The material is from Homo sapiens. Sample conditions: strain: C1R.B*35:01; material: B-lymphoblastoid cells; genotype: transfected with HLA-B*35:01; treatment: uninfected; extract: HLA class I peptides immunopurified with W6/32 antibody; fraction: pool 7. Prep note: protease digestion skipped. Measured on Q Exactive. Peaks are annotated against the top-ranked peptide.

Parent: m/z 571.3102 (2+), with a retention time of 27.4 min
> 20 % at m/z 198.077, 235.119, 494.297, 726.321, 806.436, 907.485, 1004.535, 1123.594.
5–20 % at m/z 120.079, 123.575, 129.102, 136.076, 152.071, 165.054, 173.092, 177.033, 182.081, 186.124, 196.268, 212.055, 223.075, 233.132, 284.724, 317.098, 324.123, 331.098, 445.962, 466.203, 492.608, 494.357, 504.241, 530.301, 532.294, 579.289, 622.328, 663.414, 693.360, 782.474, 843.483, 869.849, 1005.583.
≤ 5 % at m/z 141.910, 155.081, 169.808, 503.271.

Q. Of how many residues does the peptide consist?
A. 11 amino acid residues.

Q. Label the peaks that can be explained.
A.
  223.08 y2 +GM[Oxidation]
  324.12 y3 +T
  622.33 y6 +GKI
  693.36 y7 +A
  806.44 y8 +L
  907.49 y9 +T
  1004.54 y10 +P
  235.12 b2 +HP

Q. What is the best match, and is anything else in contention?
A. HPTLAGKITGM[Oxidation]
Assignment confidence: confident, 99%